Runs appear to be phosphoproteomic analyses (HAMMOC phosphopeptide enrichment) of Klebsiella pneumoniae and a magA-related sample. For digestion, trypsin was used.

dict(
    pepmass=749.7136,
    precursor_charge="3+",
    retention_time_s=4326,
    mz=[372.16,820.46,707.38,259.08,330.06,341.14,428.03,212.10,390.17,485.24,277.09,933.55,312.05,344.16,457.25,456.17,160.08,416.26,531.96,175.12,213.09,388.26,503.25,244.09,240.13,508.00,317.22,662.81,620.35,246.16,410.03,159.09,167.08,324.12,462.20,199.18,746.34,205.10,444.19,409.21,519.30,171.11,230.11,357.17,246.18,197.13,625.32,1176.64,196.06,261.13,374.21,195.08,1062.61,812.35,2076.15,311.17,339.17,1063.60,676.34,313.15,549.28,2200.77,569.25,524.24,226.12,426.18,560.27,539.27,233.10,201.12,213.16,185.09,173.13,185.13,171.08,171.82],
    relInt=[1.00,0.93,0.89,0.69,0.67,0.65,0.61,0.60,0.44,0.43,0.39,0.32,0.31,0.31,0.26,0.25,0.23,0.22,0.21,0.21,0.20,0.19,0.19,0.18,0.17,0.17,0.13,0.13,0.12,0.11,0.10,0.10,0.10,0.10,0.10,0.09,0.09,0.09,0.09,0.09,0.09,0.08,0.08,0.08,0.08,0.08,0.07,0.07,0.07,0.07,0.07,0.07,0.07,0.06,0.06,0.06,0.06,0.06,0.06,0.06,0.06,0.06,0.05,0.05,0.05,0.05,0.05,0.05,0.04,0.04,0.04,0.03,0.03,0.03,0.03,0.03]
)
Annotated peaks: 246.18 y2, 317.22 y3, 388.26 y4, 519.30 y5, 620.35 y6, 707.38 y7, 820.46 y8, 933.55 y9, 1176.64 y11, 277.09 b2, 390.17 b3, 503.25 b4, 746.34 b7, 213.09 b2-CH4SO, 259.08 b2-H2O, 372.16 b3-H2O, 485.24 b4-H2O, 625.32 b6-CH4SO, 171.11 internal-GI, 173.13 internal-LS-CO, 185.13 internal-IA, 201.12 internal-LS, 205.10 internal-TM-CO, 212.10 internal-PN, 233.10 internal-TM, 244.09 internal-NE, 261.13 internal-M[+15.9949]L, 341.14 internal-PNE, 374.21 internal-M[+15.9949]LI, 456.17 internal-DPNE
Top candidate: EM[+15.9949]LIADGIDPNELLSTMAAVK
Estimated confidence: 99%
Alternatives: none found
Chemical formula: C96H163N23O34S2; Intensity explained: 59%; Bonds covered: 13 of 20; Observed mass: 2246.119 Da; Order taken from the database: E1-M2, A5-G7, I8-P10, N11-E12, V20-K21